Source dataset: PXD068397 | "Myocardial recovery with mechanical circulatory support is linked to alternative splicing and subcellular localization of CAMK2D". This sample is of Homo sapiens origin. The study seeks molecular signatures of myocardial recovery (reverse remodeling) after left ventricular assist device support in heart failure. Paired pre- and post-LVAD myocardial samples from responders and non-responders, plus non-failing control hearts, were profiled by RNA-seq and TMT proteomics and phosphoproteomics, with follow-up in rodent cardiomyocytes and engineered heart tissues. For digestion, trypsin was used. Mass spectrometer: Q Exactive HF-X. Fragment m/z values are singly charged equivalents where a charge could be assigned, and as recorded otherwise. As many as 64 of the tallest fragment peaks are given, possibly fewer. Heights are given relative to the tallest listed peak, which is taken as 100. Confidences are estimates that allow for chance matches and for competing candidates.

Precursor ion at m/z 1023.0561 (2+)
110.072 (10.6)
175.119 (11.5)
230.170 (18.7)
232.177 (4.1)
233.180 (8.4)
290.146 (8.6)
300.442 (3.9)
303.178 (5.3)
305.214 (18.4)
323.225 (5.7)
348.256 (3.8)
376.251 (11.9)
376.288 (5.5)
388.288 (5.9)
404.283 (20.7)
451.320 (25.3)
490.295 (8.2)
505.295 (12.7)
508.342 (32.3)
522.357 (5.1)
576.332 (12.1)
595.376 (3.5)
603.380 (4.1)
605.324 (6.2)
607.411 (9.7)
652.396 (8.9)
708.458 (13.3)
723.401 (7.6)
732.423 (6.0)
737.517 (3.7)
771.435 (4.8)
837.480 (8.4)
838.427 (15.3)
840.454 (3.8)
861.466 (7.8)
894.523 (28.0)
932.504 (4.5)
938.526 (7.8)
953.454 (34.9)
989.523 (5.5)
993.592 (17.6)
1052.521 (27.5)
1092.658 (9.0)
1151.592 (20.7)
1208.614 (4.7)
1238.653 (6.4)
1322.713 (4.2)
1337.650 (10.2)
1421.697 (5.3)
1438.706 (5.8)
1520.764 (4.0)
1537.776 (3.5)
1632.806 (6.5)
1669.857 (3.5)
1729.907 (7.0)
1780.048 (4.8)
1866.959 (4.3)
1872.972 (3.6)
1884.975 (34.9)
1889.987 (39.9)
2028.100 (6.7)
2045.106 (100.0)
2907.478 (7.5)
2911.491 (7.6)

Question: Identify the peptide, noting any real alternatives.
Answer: (+304.21)-AEAFDDVVGETVGK(+304.21)
Estimated confidence: 0.99
Could also be: none

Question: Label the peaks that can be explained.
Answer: parent (2045.106) | b6 (953.454) | y2 (508.342) | y6 (894.523) | b7 (1052.521) | y1 (451.320) | b8 (1151.592) | cleaved tag (305.214) | y7 (993.592) | b5 (838.427) | y4 (708.458) | b2 (505.295) | b3 (576.332) | b1 (376.251) | b10 (1337.650) | y3 (607.411) | y8 (1092.658) | b4 (723.401) | b11 (1438.706) | b9 (1208.614) | y10 (1322.713) | a1 (348.256) | b12 (1537.776) | y13 (1669.857)

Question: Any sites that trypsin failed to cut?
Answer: Zero.